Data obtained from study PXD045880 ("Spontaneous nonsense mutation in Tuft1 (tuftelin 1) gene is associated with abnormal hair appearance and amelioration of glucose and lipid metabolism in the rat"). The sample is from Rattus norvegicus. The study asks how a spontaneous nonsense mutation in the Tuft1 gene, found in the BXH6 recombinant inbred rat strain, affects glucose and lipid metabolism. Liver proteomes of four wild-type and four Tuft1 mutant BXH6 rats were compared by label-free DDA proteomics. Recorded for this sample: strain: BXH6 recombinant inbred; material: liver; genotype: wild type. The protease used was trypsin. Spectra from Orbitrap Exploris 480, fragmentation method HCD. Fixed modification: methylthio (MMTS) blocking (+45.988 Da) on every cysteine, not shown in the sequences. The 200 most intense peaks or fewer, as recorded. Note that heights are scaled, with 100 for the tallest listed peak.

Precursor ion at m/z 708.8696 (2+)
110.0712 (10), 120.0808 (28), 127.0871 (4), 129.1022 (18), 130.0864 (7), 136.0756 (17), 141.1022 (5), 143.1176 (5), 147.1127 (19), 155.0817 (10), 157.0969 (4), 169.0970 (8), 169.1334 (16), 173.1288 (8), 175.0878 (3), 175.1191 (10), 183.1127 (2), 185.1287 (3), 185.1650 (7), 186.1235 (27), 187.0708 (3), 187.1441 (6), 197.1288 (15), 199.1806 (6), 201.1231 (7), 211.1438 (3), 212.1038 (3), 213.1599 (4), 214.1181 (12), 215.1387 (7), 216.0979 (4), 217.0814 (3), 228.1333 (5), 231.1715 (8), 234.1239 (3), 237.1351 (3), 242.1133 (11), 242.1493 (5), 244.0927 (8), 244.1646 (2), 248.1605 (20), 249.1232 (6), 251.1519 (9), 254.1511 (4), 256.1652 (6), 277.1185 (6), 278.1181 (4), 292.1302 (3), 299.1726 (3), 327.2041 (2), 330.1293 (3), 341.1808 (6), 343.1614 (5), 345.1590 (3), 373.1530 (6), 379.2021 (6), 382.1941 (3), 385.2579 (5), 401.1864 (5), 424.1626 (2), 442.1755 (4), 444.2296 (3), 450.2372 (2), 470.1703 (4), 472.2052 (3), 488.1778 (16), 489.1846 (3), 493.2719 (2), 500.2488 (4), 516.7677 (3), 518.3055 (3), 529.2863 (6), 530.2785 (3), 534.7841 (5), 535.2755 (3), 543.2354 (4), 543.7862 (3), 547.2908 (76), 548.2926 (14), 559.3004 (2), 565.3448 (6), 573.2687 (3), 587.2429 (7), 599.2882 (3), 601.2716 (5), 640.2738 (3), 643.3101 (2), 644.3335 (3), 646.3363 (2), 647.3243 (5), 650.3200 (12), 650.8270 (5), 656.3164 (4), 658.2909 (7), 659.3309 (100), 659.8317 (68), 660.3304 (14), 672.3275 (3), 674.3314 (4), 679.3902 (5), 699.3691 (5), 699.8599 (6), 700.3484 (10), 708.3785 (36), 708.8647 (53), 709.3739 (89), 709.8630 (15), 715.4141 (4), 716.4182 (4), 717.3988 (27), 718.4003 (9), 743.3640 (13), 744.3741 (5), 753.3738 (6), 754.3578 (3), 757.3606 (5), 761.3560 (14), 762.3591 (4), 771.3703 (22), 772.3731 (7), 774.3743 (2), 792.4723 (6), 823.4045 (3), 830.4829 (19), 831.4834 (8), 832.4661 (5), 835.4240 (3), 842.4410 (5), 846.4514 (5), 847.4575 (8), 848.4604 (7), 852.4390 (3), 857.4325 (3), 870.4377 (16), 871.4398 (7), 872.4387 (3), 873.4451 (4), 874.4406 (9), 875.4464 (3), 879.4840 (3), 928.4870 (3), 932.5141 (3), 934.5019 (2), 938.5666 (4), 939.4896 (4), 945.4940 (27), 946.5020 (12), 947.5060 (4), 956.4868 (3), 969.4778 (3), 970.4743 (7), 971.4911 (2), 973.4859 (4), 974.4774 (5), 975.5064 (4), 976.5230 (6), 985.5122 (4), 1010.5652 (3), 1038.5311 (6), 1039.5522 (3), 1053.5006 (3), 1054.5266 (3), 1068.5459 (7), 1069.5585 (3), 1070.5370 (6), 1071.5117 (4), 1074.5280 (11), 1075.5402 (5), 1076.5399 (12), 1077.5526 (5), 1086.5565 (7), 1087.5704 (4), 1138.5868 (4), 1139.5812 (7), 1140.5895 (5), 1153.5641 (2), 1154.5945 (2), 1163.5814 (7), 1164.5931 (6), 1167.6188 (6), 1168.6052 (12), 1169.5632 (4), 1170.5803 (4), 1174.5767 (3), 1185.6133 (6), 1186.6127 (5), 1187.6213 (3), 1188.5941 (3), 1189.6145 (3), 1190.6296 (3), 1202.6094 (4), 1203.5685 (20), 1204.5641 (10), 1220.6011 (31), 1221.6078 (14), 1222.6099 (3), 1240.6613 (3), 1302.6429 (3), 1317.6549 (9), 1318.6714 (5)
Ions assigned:
127.09 int. PG-CO
129.10 y1-H2O
130.09 y1-NH3
141.10 int. PA-CO
147.11 y1
155.08 int. PG
169.10 int. PA
169.13 a2
197.13 b2
211.14 int. IP
242.11 int. PGS
248.16 y2
254.15 b3
341.18 b4
373.15 int. PGSM
379.20 y3
401.19 int. PAMT
450.24 y4
488.18 int. PGSMD
489.18 int. PGSMD iso1
529.29 y5-H2O
547.29 y5
548.29 y5 iso1
587.24 b6
650.32 y13-H2O++
650.83 y13-H2O++ iso1
659.33 y13++
659.83 y13++ iso1
660.33 y13++ iso2
699.86 prec-H2O++
700.35 prec-NH3++
708.86 prec++
717.40 y7
718.40 y7 iso1
757.36 b8
830.48 y8
831.48 y8 iso1
842.44 a9
852.44 b9-H2O
870.44 b9
871.44 b9 iso1
872.44 b9 iso2
928.49 y9-NH3
945.49 y9
946.50 y9 iso1
947.51 y9 iso2
1038.53 b11
1076.54 y10
1077.55 y10 iso1
1163.58 y11
1164.59 y11 iso1
1169.56 b12
1202.61 y12-H2O
1203.57 y12-NH3
1204.56 y12-NH3 iso1
1220.60 y12
1221.61 y12 iso1
1222.61 y12 iso2
1317.65 y13
Candidates:
1. VPGSMDLGIPAMTK, 0.99
Modified residues: none
Calculated mass: 1415.7153 Da
Share of listed intensity explained: 50%
Backbone bonds with an ion: 13 of 13
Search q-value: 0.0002
Order not shown by the fragments: none